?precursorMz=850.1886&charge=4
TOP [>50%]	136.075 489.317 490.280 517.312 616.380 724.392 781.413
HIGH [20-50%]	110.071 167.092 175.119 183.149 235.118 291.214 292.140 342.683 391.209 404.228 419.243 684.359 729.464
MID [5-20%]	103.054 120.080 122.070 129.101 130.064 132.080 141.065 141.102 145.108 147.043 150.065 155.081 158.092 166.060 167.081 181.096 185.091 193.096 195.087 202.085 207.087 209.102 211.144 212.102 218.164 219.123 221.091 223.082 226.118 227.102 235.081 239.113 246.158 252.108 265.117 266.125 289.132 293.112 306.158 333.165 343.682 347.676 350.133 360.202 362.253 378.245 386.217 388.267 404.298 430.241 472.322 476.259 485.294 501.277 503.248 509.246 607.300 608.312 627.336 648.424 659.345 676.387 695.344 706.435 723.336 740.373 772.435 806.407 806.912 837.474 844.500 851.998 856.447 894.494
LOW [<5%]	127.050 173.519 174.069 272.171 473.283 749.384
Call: (+144.10)-TTGIVLDSGDGVTHNVPIYEGYALPH(+57.02)AIMR
Probability correct: 90%
Chemical formula: C148[13C]3H237N40[15N]O46S
Monoisotopic mass: 3396.7258 Da
Precursor mass error: -0.2 ppm
Explained intensity: 62%
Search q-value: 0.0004
Precursor neutral mass: 3396.725 Da
Order taken from the database: T2-G3, D7-H14, V16-A23
Peak assignments: 136.075 imm Y, 781.413 y6, 517.312 b4, 490.280 y4, 489.317 a4, 616.380 b5, 292.140 internal PH(+57.02), 110.071 imm H, 404.228 b3, 391.209 y6^2, 175.119 y1, 342.683 y5^2, 419.243 y3, 183.149 internal PI-CO, 684.359 y5, 729.464 b6, 145.108 cleaved tag, 193.096 internal GY-CO, 211.144 internal PI, 239.113 internal TH, 266.125 internal H(+57.02)A, 386.217 b3-H2O, 293.112 internal YE, 265.117 internal YE-CO, 306.158 y2, 246.158 b1, 218.164 a1, 252.108 internal HN, 503.248 internal PIYE, 350.133 internal YEG, 289.132 y2-NH3, 740.373 b14-H2O^2, 806.407 b15^2, 158.092 y1-NH3, 723.336 internal PIYEGY, 894.494 y7, 607.300 internal PH(+57.02)AIM, 476.259 internal ALPH(+57.02), 221.091 internal GY, 749.384 b14^2

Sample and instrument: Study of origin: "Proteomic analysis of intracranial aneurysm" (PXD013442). Sample source (organism): Homo sapiens. Sample details: material: brain vessel tissue; groups in itraq mix: control and three intracranial aneurysm subgroups (pooled). The digestion used trypsin. Instrument = LTQ Orbitrap; fragmentation = HCD.